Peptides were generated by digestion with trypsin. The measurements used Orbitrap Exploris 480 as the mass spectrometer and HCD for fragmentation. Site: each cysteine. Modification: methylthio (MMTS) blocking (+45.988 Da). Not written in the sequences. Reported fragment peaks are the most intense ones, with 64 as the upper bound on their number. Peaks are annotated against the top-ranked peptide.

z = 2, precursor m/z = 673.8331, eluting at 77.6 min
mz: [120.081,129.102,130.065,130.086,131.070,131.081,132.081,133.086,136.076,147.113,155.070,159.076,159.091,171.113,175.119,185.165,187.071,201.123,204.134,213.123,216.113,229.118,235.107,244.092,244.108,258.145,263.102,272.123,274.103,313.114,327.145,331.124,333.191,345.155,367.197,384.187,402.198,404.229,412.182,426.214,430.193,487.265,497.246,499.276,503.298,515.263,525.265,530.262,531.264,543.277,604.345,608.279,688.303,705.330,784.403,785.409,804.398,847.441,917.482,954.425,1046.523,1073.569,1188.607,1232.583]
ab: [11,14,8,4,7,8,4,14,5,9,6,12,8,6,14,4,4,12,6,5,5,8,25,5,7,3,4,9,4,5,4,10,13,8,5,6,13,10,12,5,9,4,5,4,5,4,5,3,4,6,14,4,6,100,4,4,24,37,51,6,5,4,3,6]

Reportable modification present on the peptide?
No, none to report.

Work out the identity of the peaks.
175.119 is y1; 608.279 is y6; 705.330 is y7; 804.398 is y8; 917.482 is y9; 1073.569 is y11; 1188.607 is y12; 159.076 is b2; 274.103 is b3; 331.124 is b4; 430.193 is b5; 543.277 is b6; 688.303 is y7-NH3; 313.114 is b4-H2O; 412.182 is b5-H2O; 525.265 is b6-H2O; 131.081 is a2; 402.198 is a5; 187.071 is int(AD); 244.092 is int(ADG); 272.123 is int(DGV); 120.081 is immonium F

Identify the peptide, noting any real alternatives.
SADGVLVPGGFGDR, probability 90%

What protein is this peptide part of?
CTP synthase (AXG93_1923s1840, A0A176VDH8), residues 364 to 377; it is shared, with other genes numbering 1.